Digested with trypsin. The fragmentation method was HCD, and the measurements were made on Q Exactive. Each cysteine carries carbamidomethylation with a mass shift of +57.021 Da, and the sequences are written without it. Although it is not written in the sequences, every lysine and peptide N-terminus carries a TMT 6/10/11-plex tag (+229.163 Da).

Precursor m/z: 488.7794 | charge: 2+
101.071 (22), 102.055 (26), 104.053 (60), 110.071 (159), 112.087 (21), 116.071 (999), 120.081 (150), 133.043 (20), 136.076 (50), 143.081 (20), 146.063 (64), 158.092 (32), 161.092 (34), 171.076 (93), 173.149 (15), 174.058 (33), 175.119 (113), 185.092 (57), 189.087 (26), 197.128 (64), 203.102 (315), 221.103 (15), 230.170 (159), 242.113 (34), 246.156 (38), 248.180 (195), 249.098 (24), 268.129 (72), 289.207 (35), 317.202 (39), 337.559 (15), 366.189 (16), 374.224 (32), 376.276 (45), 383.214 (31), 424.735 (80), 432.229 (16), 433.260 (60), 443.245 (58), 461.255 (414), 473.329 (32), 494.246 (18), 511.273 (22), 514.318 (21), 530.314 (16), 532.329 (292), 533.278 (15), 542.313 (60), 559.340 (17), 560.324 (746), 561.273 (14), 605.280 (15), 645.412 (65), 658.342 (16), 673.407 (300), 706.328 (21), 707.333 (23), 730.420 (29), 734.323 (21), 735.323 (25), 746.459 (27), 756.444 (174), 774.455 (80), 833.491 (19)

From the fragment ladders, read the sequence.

With a charge of 2+, the precursor at m/z 488.7794 amounts to 975.544 Da as a neutral molecule.

b ladder as read from the N-terminus, with a proton (1.007) as the base:
b1 317.202: +316.195 = S with the terminal +229.16
b2 374.224: +57.022 = G
b3 461.255: +87.031 = S
b4 560.324: +99.069 = V
b5 673.407: +113.083 = L/I
b6 774.455: +101.048 = T
From the final b ion to the full peptide (MH+, water subtracted): 184.09 = possibly P + S (order not shown)

Putting the steps together: SGSVLT(184.09 Da). This is not a full sequence. Any L could be I.

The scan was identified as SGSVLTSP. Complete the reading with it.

SP accounts for the 184.09 gap (calc. 184.085).
The whole peptide comes to 975.544 Da, against 975.544 measured.

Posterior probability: 99%
What each peak is: y1 = 116.07, int. TS-CO = 161.09, int. TS-H2O = 171.08, y2-H2O = 185.09, int. TS = 189.09, y2 = 203.10, whole tag = 230.17, a1 = 289.21, b1 = 317.20, b2 = 374.22, a3 = 433.26, b3-H2O = 443.25, b3 = 461.26, a4 = 532.33, b4-H2O = 542.31, b4 = 560.32, a5 = 645.41, b5 = 673.41, a6 = 746.46, b6-H2O = 756.44, b6 = 774.46